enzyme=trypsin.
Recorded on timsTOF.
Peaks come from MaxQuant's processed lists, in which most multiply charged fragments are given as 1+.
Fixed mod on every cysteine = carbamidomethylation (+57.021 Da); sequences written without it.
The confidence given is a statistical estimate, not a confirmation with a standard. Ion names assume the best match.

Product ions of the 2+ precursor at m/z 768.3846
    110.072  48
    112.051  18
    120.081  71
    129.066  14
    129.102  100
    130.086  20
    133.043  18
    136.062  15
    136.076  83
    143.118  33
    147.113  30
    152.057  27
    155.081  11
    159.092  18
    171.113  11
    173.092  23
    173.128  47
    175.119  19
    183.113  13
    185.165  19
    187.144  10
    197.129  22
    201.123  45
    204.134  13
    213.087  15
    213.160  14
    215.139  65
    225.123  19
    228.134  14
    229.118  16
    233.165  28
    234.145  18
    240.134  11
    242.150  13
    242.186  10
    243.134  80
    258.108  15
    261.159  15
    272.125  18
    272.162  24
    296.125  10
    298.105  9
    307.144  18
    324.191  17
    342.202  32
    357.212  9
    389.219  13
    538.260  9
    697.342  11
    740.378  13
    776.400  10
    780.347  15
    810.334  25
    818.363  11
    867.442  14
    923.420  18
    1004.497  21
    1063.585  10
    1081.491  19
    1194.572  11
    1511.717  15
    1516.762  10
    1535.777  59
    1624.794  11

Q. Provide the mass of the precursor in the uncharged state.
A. The calculation (m/z − 1.00728) × 2 returns 1534.755 Da.

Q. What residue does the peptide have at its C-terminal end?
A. Lysine (K).

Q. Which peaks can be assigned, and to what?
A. 147.113 y1 +K, 307.144 y2 +C, 697.342 y5 +VQY, 867.442 y7 +AV, 1004.497 y8 +H, 272.125 b3 +VGD, 740.378 b7, 130.086 y1-17, 129.102 a2, 1535.777 parent, 110.072 Imm-H, 120.081 Imm-F, 133.043 Imm-C(cam), 136.076 Imm-Y

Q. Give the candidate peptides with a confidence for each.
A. VGDIFHAVVQYCK
Estimated probability: 0.99
Close rivals: n/a

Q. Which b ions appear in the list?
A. b3 and b7.

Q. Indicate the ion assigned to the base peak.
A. m/z: 129.102 | Ion: a2 | Description: the first 2 residues (VG), charge 1+, minus CO

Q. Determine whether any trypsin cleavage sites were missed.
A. No.

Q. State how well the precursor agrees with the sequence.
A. m/z (calc) = 768.3874; error = -3.6 ppm.